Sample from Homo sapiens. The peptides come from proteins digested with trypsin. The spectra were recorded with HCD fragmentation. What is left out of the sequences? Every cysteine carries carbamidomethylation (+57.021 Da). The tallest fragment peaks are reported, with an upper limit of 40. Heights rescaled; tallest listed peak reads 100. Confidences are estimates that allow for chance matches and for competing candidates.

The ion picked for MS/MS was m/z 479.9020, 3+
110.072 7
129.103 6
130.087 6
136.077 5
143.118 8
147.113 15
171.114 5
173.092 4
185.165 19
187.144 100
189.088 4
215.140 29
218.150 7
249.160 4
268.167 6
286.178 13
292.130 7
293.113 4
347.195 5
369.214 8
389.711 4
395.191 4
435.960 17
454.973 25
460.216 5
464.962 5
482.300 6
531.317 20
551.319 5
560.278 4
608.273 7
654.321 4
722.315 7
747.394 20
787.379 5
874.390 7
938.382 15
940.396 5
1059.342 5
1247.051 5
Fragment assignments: 147.11 (y1), 218.15 (y2), 347.20 (y3), 608.27 (y5), 722.32 (y6), 938.38 (y8), 215.14 (b2), 286.18 (b3), 129.10 (y1-18), 130.09 (y1-17), 874.39 (y8-64), 268.17 (b3-18), 369.21 (b4-18), 482.30 (b5-18), 187.14 (a2), 173.09 (int(AT))
Best match: TLATLSENNM(+15.99)EAK
Confidence: confident
Other candidates: n/a
Formula: C58H100N16O24S; Monoisotopic mass: 1436.6817 Da; Precursor mass error: +1.7 ppm; Matched intensity: 55%; Bond coverage: 8 of 12; Taxon: Homo sapiens; Precursor neutral mass: 1436.684 Da; Order not shown by the fragments: T1-L2, T4-L5, S6-E7, N9-M10